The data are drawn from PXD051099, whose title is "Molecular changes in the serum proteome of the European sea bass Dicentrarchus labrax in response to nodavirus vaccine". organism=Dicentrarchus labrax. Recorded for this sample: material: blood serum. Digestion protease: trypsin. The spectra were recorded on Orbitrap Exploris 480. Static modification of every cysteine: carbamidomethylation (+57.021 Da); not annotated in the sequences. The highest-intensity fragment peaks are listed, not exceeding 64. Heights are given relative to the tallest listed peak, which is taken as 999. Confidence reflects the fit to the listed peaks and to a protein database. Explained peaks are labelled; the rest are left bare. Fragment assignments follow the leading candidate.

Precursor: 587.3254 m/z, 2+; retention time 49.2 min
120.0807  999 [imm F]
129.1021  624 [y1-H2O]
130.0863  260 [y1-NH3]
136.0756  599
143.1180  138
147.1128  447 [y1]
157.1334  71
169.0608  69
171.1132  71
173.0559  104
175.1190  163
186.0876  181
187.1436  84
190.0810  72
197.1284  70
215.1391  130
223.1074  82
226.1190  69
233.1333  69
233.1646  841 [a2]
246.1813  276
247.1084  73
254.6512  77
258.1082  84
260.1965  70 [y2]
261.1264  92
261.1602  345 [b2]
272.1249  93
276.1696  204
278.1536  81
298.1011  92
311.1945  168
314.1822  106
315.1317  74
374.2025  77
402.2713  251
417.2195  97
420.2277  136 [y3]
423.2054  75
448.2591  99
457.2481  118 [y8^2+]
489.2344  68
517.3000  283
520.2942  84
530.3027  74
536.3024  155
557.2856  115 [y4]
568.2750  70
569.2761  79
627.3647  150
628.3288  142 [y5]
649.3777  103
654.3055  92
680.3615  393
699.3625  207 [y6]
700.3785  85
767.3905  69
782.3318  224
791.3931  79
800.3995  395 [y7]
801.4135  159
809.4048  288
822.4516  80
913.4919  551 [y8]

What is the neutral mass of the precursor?
Applying (m/z − 1.00728) × 2 yields 1172.636 Da.

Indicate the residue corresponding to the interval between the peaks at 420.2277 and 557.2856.
Between the peaks lies a gap of 137.0579, matching histidine (H), for which the residue mass is 137.0589.

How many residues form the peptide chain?
10 residues.

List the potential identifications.
FILTAAHCLK (confident)